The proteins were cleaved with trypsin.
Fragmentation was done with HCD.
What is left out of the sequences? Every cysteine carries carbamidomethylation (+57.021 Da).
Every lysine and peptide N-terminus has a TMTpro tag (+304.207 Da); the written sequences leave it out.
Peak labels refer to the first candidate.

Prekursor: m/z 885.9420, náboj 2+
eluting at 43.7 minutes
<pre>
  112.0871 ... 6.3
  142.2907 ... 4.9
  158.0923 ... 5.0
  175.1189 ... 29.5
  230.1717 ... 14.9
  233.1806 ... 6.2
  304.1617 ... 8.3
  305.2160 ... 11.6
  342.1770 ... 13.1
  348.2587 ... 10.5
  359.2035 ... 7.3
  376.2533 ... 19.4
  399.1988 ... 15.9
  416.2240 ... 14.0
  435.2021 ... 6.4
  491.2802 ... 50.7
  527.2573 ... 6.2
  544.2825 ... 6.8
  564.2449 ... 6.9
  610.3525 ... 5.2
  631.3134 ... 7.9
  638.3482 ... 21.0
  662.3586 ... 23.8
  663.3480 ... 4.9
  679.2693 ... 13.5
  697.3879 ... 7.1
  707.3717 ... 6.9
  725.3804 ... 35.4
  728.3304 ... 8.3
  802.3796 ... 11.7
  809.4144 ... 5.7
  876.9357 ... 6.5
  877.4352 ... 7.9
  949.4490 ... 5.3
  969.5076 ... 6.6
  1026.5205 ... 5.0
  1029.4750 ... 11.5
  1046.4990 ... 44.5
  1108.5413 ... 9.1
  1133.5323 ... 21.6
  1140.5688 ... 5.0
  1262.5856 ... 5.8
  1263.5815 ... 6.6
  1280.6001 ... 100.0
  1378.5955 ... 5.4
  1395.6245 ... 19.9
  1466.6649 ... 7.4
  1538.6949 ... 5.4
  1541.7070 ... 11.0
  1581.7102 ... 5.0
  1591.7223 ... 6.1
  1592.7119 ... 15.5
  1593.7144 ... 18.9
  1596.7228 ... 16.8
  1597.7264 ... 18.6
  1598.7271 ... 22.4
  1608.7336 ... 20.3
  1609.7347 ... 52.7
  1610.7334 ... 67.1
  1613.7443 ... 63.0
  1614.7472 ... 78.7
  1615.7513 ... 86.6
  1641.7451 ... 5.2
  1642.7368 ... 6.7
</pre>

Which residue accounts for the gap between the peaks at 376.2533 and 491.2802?
They sit 115.0269 apart, and that matches aspartate (D) (residue mass 115.0269).

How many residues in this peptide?
Its length is 14 residues.

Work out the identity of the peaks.
175.1189: y1+ +R
359.2035: y3+ +PS
416.2240: y4+ +G
544.2825: y5+ +Q
631.3134: y6+ +S
802.3796: y8+ +GN
949.4490: y9+ +F
1046.4990: y10+ +P
1133.5323: y11+ +S
1280.6001: y12+ +F
1395.6245: y13+ +D
376.2533: b1+ +A
491.2802: b2+ +D
638.3482: b3+ +F
725.3804: b4+ +S
969.5076: b6+ +PF
1026.5205: b7+ +G
1140.5688: b8+ +N
158.0923: y1-NH3+
342.1770: y3-NH3+
399.1988: y4-NH3+
527.2573: y5-NH3+
728.3304: y7-NH3+
1029.4750: y10-NH3+
1262.5856: y12-H2O+
1263.5815: y12-NH3+
1378.5955: y13-NH3+
707.3717: b4-H2O+
348.2587: a1+
610.3525: a3+
697.3879: a4+
876.9357: precursor-H2O++
877.4352: precursor-NH3++
112.0871: immonium R-NH3
305.2160: whole tag

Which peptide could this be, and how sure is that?
ADFSPFGNSQGPSR
Estimated confidence: 99%

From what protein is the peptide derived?
Rab3 GTPase-activating protein non-catalytic subunit (RAB3GAP2, Q9H2M9), residues 447 to 460.

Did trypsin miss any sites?
None were missed.

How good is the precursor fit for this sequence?
Calculated m/z: 885.9402; error: +2.1 ppm.

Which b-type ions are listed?
b1, b2, b3, b4, b6, b7 and b8.